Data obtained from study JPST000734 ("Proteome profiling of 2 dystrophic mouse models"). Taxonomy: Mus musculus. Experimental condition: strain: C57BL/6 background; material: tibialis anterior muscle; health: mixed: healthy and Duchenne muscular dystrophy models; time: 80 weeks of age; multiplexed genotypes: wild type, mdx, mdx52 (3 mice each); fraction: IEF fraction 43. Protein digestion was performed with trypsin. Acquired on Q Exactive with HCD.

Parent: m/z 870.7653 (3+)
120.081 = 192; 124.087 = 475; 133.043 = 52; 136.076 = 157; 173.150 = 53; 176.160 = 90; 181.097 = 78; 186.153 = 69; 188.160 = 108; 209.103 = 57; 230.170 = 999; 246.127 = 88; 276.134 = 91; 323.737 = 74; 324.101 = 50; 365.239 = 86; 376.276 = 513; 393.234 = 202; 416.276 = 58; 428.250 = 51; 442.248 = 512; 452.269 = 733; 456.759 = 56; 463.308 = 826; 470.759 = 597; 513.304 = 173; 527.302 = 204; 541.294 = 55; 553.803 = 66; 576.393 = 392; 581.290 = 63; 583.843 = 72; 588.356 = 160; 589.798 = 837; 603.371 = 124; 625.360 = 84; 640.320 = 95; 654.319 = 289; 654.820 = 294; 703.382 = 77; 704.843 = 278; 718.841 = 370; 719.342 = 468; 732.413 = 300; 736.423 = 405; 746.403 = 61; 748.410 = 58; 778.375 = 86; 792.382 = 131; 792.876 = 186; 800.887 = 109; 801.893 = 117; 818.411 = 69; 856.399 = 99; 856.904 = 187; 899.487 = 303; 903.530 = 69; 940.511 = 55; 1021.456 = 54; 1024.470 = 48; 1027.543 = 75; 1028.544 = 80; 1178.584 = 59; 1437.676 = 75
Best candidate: (tmt)-SK(tmt)NDC(cam)DEEFQYC(cam)LSK(tmt)
Probability correct: 99%
Also possible: none in contention
Modifications: a TMT 6/10/11-plex tag on the N-terminus, a TMT 6/10/11-plex tag on K2, carbamidomethylation on C5, carbamidomethylation on C12 and a TMT 6/10/11-plex tag on K15 | Elemental formula: C103[13C]12H179N24[15N]3O37S2 | Calculated mass: 2609.2710 Da | Precursor error: +1.2 ppm | Explained intensity: 60% | Backbone bonds with an ion: 10 of 14 | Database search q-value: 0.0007 | Protein: Group XIIA secretory phospholipase A2 (Pla2g12a, Q9EPR2) | Location: 123-137 | Neutral mass: 2609.274 Da
Matched peaks: 120.081 = Imm-F, 133.043 = Imm-C(cam), 136.076 = Imm-Y, 230.170 = cleaved tag, 276.134 = internal FQ, 324.101 = internal YC(cam), 376.276 = y1, 452.269 = b4^2+, 463.308 = y2, 576.393 = y3, 581.290 = b6-17^2+, 589.798 = b6^2+, 654.319 = b7^2+, 654.820 = b7^2+ 13C, 718.841 = b8^2+, 719.342 = b8^2+ 13C, 736.423 = y4, 792.382 = b9^2+, 856.399 = b10^2+, 856.904 = b10^2+ 13C, 899.487 = y5, 903.530 = b4, 1027.543 = y6, 1028.544 = y6 13C, 1178.584 = b6